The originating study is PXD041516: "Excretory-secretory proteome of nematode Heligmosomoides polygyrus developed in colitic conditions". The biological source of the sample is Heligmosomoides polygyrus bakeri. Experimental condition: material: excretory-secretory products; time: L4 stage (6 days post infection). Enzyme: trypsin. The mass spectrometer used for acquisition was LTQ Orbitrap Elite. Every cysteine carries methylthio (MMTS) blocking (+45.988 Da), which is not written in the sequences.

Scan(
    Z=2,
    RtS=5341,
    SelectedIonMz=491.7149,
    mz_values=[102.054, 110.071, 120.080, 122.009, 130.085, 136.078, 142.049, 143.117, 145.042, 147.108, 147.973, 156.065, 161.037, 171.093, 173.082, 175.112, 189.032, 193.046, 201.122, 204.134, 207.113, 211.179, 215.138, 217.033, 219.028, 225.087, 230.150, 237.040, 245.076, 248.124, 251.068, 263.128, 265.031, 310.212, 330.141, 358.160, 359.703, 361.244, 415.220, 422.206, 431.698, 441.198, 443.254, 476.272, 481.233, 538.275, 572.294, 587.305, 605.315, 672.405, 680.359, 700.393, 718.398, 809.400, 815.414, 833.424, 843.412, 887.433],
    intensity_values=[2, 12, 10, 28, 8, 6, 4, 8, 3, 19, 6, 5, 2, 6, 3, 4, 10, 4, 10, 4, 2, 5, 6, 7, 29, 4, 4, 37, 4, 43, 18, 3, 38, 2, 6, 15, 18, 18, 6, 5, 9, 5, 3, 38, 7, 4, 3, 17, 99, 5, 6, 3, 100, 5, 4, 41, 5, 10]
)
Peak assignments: 361.24 [y3 +LTK]; 476.27 [y4 +D]; 605.32 [y5 +E]; 718.40 [y6 +I]; 359.70 [y6++]; 833.42 [y7 +D]; 265.03 [b2 +CD]; 130.09 [y1-NH3]; 230.15 [y2-H2O]; 587.31 [y5-H2O]; 700.39 [y6-H2O]; 815.41 [y7-H2O]; 122.01 [a1]; 215.14 [internal LT]; 245.08 [internal ED]; 358.16 [internal DIE]; 102.05 [imm E]
Potential peptides:
1) CDIEDLTK: high
Formula: C39H67N9O16S2; Monoisotopic mass: 981.4147 Da; Precursor error: +0.5 ppm; Explained intensity: 56%; Bonds covered: 5 of 7; Order not fixed by the main ion series: L6-K8